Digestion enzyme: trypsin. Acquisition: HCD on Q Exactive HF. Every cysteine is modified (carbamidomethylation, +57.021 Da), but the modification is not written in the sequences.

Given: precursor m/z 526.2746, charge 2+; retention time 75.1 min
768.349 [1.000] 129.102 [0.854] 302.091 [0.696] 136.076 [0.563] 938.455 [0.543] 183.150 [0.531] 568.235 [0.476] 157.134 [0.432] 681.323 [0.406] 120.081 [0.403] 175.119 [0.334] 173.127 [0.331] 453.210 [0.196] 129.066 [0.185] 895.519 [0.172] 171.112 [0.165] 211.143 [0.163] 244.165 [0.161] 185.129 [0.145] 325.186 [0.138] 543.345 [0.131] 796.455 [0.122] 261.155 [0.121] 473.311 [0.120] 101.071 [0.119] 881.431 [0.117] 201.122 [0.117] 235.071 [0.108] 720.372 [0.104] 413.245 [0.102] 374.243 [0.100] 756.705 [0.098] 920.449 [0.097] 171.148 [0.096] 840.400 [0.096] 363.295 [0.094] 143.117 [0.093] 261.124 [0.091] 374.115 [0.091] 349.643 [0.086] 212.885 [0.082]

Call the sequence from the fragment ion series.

Precursor m/z = 526.2746, charge = 2+, neutral mass = 1050.535 Da.

y ladder (C-terminus first), start = water + proton (19.018):
y1 175.119: +156.101 = R
y3 453.210: +278.091 = possibly D + Y, or F + M, or M + M(+15.99)
y4 568.235: +115.025 = D
y5 681.323: +113.088 = L/I
y6 768.349: +87.026 = S
y7 881.431: +113.082 = L/I
y8 938.455: +57.024 = G
From the last y ion to the whole peptide (MH+): 113.09 = L/I

That gives LGLSLD<gap 278.091>R; these steps do not settle the rest. I and L are not distinguished.

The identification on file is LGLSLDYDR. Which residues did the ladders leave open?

YD accounts for the 278.091 gap (calc. 278.090).
Total: 1050.535 Da calculated, 1050.535 Da from the precursor.

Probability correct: 0.99
Interpreted peaks: 136.08 imm Y, 143.12 a2, 171.11 b2, 175.12 y1, 453.21 y3, 568.24 y4, 681.32 y5, 768.35 y6, 881.43 y7, 920.45 y8-H2O, 938.46 y8